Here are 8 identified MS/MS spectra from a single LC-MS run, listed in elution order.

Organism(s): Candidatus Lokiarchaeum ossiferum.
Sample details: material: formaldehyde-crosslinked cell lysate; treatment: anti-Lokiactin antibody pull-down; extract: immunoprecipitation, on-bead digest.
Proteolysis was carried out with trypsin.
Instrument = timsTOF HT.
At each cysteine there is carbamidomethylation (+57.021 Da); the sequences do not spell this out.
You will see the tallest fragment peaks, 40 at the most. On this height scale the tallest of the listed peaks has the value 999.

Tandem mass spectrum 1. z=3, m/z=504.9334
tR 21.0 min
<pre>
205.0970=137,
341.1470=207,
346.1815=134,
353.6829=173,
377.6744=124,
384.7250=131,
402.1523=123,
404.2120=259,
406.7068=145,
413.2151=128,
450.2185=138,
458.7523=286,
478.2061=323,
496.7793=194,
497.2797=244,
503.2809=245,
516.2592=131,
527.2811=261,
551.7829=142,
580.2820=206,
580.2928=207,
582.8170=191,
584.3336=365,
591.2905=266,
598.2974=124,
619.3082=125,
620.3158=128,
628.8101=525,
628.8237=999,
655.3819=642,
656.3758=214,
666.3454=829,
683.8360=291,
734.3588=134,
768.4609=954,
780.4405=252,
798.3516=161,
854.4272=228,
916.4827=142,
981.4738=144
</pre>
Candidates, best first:
  KQPGADHIYVAGEK: very strong
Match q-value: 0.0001
Fragment assignments: 341.15 int(PGAD) | 404.21 y4 | 458.75 y8^2+ | 478.21 int(PGADH) | 503.28 y5 | 516.26 y9^2+ | 551.78 y10^2+ | 580.28 b6-NH3 | 580.29 y11^2+ | 591.29 int(PGADHI) | 619.31 b12^2+ | 620.32 y12-NH3^2+ | 628.82 y12^2+ | 666.35 y6 | 683.84 b13^2+ | 734.36 b7 | 916.48 y8

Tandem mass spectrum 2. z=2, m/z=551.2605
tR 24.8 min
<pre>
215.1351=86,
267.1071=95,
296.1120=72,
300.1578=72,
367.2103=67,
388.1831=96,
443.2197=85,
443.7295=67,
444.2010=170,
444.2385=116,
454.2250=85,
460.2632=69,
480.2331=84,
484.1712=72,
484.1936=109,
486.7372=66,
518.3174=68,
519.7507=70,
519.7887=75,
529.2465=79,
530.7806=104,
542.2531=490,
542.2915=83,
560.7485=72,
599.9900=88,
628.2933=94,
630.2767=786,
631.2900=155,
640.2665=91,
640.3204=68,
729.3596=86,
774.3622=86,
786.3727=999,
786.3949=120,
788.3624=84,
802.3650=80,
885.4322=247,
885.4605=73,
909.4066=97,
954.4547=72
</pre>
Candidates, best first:
  ESVGVWHCK: very strong
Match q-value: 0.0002
Fragment assignments: 443.22 y7^2+ | 444.20 y3 | 454.23 b5-H2O | 480.23 int(GVWH) | 484.17 int(WHC) | 486.74 y8^2+ | 542.25 parent-H2O^2+ | 630.28 y4 | 640.32 b6-H2O | 729.36 y5 | 786.37 y6 | 885.43 y7 | 954.45 y8-H2O

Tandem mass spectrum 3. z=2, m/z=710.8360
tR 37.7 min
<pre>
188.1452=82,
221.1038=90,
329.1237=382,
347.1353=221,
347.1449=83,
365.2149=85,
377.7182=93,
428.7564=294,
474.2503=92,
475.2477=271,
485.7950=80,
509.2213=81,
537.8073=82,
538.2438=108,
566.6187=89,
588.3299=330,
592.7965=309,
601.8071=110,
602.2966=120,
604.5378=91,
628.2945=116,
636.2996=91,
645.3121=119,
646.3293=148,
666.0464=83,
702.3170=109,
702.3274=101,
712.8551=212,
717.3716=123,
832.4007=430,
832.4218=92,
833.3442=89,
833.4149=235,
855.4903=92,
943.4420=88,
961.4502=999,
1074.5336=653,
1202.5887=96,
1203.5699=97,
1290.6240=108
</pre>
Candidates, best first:
  MSQLEDELEQAK: very strong
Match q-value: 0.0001
Fragment assignments: 329.12 b3-H2O | 347.14 b3 | 475.25 y4 | 588.33 y5 | 592.80 y10-H2O^2+ | 601.81 y10^2+ | 636.30 y11-H2O^2+ | 645.31 y11^2+ | 702.32 parent-NH3^2+ | 717.37 y6 | 832.40 y7 | 833.34 b7 | 943.44 y8-H2O | 961.45 y8 | 1074.53 y9 | 1202.59 y10

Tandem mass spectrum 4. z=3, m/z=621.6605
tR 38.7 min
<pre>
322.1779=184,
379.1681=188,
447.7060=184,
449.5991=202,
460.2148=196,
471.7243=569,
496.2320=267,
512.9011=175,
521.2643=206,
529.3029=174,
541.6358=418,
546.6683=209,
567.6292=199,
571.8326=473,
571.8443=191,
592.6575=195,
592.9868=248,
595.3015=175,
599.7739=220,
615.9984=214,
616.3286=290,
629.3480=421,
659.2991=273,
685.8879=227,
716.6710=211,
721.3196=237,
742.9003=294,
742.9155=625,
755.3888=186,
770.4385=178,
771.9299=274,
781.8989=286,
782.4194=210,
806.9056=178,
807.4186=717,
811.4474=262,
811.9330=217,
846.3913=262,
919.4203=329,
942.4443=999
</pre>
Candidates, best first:
  SGPHNLDVGRLDATLAAR: strong
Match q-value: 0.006
Fragment assignments: 379.17 b4 | 571.83 y11^2+ | 616.00 parent-NH3^3+ | 616.33 parent-NH3^3+ M+1 | 629.35 y12^2+ | 685.89 y13^2+ | 721.32 b7 | 742.92 y14^2+ | 811.45 y15^2+

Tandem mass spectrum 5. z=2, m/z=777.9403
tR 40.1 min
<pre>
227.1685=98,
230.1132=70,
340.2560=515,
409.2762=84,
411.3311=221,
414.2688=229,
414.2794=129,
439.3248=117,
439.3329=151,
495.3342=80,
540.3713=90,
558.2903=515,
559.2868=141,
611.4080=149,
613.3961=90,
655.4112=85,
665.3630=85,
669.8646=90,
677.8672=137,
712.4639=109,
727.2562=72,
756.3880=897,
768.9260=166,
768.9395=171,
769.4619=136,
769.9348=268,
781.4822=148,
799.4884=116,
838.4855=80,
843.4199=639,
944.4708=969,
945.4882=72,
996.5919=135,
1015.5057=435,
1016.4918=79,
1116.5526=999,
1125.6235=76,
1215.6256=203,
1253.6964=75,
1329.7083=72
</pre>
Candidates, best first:
  LILVTATSPTPAGEGK: strong
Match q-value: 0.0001
Fragment assignments: 340.26 b3 | 411.33 a4 | 439.32 b4 | 540.37 b5 | 558.29 y6 | 611.41 b6 | 712.46 b7 | 756.39 y8 | 768.94 parent-H2O^2+ | 781.48 b8-H2O | 799.49 b8 | 843.42 y9 | 944.47 y10 | 1015.51 y11 | 1116.55 y12 | 1215.63 y13

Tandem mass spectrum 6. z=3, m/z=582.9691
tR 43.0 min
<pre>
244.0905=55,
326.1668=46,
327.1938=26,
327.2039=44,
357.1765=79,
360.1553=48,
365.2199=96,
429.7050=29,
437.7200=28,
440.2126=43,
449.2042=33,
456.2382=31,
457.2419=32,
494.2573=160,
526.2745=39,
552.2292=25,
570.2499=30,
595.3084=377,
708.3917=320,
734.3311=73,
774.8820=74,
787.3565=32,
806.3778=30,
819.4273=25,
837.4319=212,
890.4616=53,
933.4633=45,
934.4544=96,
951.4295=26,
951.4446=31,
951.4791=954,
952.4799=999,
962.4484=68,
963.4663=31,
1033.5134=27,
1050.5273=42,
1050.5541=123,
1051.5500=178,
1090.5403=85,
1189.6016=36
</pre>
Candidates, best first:
  VVDMIVAESLEEREK: strong
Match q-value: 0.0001
Fragment assignments: 595.31 y10^2+ | 774.88 y13^2+ | 890.46 y7 | 1090.54 y9 | 1189.60 y10

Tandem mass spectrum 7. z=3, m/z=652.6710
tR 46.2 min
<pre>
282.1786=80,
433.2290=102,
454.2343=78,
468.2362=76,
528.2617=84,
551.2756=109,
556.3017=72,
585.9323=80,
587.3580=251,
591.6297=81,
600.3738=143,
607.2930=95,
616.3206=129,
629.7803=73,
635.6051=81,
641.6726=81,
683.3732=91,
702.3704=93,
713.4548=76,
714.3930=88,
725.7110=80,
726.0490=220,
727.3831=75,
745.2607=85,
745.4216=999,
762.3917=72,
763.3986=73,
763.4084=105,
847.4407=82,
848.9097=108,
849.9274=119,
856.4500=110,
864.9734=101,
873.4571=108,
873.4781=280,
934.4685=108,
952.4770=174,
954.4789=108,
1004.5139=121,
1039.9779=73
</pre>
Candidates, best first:
  EKPALYYSMQGTPVFPK: strong
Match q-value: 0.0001
Fragment assignments: 282.18 int(PAL) | 433.23 b7^2+ | 468.24 b8-NH3^2+ | 587.36 y5 | 702.37 b6 | 745.42 y7 | 847.44 b7-H2O | 849.93 y15^2+ | 856.45 y8-NH3 | 873.48 y8 | 934.47 b8-H2O | 952.48 b8 | 1004.51 y9

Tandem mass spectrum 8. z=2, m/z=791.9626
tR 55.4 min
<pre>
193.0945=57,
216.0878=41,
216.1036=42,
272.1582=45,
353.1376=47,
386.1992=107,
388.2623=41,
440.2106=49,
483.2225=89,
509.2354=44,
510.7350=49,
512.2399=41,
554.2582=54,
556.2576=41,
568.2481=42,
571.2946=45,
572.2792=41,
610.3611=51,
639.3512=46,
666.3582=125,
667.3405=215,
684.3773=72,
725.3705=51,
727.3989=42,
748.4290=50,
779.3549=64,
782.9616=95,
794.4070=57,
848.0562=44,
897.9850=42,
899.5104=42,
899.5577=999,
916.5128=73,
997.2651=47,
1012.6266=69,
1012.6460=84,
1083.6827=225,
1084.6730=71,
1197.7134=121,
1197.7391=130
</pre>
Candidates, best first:
  NTGINALPLSITQLK: strong
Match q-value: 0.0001
Fragment assignments: 386.20 b4 | 388.26 y3 | 483.22 b5-NH3 | 554.26 b6-NH3 | 571.29 b6 | 666.36 b7-H2O | 667.34 b7-NH3 | 684.38 b7 | 782.96 parent-H2O^2+ | 899.56 y8 | 1012.65 y9 | 1083.68 y10 | 1197.71 y11